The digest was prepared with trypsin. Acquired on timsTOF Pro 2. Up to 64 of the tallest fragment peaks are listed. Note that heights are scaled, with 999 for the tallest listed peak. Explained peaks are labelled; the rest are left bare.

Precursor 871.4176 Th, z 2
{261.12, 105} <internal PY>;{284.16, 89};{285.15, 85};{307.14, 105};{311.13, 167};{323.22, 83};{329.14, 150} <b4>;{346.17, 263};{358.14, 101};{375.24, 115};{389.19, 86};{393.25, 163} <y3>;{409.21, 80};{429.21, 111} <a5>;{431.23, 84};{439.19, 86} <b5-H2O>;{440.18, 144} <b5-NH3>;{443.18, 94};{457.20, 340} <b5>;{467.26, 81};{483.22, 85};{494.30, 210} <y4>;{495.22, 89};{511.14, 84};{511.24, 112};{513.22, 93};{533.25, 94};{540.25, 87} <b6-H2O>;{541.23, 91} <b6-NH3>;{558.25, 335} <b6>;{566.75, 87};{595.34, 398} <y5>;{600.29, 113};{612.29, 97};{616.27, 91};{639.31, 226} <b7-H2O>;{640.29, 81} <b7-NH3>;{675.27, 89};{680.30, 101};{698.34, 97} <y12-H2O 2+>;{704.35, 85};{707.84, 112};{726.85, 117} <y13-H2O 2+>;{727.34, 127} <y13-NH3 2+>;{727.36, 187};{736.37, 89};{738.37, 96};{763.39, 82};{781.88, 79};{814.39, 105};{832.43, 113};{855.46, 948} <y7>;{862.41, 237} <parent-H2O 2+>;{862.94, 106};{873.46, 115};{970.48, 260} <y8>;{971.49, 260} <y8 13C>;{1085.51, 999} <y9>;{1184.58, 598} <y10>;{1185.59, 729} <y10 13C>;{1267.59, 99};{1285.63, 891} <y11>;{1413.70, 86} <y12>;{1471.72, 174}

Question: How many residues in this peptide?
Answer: 16 residues long.

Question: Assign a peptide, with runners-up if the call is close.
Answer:
  GDVGQTVDDPYTTFVK | 99%

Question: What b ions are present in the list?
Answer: b4, b5 and b6.